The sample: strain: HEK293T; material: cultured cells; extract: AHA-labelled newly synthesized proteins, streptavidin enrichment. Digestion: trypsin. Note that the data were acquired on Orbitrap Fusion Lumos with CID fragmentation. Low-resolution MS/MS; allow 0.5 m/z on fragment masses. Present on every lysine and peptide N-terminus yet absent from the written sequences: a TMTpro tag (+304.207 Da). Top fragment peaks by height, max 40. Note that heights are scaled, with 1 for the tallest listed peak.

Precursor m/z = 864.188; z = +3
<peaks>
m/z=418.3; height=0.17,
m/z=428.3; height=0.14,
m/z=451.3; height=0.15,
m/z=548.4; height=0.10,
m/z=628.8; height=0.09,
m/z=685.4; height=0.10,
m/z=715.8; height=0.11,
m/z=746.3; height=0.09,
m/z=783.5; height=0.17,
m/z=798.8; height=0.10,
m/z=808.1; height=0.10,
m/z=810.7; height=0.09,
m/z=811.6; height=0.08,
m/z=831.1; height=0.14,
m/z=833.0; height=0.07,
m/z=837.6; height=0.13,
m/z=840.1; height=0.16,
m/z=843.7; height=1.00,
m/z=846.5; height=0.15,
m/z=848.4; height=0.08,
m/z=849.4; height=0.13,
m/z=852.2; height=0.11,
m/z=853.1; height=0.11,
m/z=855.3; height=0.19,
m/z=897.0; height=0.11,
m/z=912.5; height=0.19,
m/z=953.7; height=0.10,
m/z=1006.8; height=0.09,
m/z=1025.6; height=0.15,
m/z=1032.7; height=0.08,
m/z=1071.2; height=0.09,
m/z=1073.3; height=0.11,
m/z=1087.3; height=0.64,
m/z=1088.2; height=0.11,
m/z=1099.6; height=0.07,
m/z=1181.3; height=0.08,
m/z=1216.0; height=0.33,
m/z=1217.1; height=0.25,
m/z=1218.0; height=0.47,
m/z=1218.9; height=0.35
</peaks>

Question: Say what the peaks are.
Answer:
ion	m/z
b1	418.3
y4	428.3
y7	685.4
b8++	783.5
b9-H2O++	831.1
b9++	840.1
b11++	897.0
y10	912.5
b12++ or b6-NH3	953.7
y11	1025.6
b14++	1032.7
b15-H2O++	1073.3
y18++	1087.3

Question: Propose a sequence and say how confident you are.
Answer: LPLQDVYKIGGIGTVPVGR (0.99)

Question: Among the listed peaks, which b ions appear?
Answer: b1, b8, b9, b11 and b14.

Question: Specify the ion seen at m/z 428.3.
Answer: The signal at m/z 428.3 is annotated y4: the last 4 residues (PVGR), charge 1+.

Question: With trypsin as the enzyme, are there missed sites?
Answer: 1, after K8.

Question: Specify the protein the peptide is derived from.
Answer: Elongation factor 1-alpha 1 (EEF1A1, P68104), residues 248 to 266 (not unique: other genes encoding it, 2).